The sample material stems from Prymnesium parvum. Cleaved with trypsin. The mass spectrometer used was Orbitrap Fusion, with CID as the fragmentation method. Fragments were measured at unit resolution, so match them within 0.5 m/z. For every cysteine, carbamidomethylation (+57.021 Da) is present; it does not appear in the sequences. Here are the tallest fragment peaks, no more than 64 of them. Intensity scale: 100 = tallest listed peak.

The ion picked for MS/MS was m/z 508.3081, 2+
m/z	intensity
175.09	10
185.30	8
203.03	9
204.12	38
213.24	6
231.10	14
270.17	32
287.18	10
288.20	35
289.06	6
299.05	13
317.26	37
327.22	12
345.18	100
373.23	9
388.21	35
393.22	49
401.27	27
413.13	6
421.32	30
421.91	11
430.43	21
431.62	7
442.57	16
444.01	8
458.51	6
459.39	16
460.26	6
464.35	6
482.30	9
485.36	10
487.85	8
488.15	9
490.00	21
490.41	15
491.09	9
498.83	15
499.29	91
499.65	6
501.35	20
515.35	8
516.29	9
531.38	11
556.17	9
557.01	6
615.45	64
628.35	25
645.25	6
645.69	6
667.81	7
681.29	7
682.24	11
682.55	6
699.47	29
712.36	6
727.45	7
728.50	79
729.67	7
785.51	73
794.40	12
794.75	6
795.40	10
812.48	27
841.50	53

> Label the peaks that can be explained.
204.12  y2 +GK
317.26  y3 +I
430.43  y4 +L
501.35  y5 +A
615.45  y6 +N
728.50  y7 +L
841.50  y8 +L
421.32  y8^2
175.09  b2 +SS
288.20  b3 +L
401.27  b4 +L
515.35  b5 +N
699.47  b7 +AL
812.48  b8 +I
270.17  b3-18
682.55  b7-17
373.23  a4
499.29  p-18^2
431.62  y4 isotope
729.67  y7 isotope

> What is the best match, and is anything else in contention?
- SSLLNALIGK (prob. 0.99)